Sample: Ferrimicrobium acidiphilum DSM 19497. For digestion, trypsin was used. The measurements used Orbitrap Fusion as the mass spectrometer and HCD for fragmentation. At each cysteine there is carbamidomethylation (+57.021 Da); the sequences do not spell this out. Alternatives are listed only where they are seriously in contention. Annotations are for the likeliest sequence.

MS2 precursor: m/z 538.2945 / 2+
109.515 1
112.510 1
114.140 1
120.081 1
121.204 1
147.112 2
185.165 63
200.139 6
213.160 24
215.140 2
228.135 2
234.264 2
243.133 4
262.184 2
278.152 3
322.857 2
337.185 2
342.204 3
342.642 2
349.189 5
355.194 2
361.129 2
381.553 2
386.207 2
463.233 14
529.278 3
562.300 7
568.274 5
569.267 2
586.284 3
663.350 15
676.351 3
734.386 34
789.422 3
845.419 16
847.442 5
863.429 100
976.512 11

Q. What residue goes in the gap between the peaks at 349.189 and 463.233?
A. That is a gap of 114.044, so it matches asparagine (N) (residue mass 114.043).

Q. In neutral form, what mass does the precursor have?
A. The calculation (m/z − 1.00728) × 2 returns 1074.574 Da.

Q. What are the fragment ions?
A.
147.112  y1
278.152  y2
349.189  y3
463.233  y4
562.300  y5
663.350  y6
734.386  y7
863.429  y8
976.512  y9
213.160  b2
342.204  b3
845.419  y8-H2O
185.165  a2
215.140  internal IE-CO
243.133  internal IE

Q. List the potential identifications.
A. VIEATVNAMK - 0.99